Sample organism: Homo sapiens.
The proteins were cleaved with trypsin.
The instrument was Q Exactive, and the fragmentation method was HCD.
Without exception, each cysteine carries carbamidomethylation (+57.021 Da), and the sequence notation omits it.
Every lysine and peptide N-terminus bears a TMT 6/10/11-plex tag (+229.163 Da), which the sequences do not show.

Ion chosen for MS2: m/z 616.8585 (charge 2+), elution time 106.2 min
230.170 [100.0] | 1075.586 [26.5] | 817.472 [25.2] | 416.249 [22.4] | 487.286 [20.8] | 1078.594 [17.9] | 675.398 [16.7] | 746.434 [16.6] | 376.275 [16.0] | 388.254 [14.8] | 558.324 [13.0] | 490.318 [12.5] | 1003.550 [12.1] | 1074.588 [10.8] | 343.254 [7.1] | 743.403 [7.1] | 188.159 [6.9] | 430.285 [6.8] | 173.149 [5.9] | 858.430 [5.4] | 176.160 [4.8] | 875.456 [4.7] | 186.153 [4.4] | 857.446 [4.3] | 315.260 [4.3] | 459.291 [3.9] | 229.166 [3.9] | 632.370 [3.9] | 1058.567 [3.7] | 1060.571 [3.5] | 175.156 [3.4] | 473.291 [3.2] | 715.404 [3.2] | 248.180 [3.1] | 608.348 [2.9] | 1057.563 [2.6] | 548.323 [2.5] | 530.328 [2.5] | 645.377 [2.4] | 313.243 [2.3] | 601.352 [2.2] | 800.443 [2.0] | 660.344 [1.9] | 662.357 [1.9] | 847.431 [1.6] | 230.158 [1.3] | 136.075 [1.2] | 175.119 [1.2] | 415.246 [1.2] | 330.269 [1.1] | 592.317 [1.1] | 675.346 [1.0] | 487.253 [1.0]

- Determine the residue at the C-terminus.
  Lysine, i.e. K.

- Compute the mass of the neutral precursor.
  Taking the proton mass 1.00728 off the m/z and then multiplying by 2 gives 1231.702 Da.

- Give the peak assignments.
  376.28 is y1 +K | 490.32 is y2 +N | 675.40 is y4 +GQ | 746.43 is y5 +A | 817.47 is y6 +A | 416.25 is b1 +W | 487.29 is b2 +A | 558.32 is b3 +A | 743.40 is b5 +GQ | 857.45 is b6 +N | 473.29 is y2-NH3 | 601.35 is y3-NH3 | 800.44 is y6-NH3 | 388.25 is a1 | 459.29 is a2 | 530.33 is a3 | 715.40 is a5 | 608.35 is precursor-NH3 2+ | 230.17 is tag ion

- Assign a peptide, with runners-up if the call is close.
  - WAAGQNK [high]

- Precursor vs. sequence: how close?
  Theoretical m/z = 616.8612, thus error = -4.4 ppm.

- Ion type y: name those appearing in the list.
  y1, y2, y4, y5 and y6.

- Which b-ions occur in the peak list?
  b1, b2, b3, b5 and b6.

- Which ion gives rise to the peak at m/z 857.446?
  The identity of the m/z 857.446 peak is b6: the first 6 residues (WAAGQN), charge 1+.